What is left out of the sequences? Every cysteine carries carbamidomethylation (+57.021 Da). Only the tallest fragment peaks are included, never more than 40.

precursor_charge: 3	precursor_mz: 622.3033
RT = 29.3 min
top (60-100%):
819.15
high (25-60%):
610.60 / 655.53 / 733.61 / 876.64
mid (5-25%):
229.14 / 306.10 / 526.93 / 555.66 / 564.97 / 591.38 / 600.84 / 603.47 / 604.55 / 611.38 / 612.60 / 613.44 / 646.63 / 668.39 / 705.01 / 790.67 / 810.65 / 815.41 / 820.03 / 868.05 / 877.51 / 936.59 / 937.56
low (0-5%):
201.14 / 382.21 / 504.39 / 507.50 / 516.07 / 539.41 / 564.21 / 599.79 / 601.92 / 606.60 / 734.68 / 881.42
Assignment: LDGNGVQFVDMQTERR, almost certain
PTMs: none
Monoisotopic mass: 1863.8897 Da
Bonds covered: 7 of 15
Observed mass: 1863.888 Da
Order not fixed by the main ion series: F8-R16
What each peak is: {"201.14": "a_2", "229.14": "b_2", "382.21": "b_4-H2O", "591.38": "y_9++", "655.53": "y_10++", "705.01": "y_11++", "733.61": "y_12++", "790.67": "y_13++", "819.15": "y_14++", "876.64": "y_15++"}

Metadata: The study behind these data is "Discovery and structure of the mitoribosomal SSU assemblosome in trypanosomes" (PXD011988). Sampled organism(s): Trypanosoma brucei brucei TREU927. Recorded for this sample: strain: TREU927; material: affinity-purified mitoribosomal small subunit assembly intermediate. The protease used was trypsin. Tandem mass spectra were obtained on LTQ Orbitrap Elite. Fragments were measured at unit resolution, so match them within 0.5 m/z.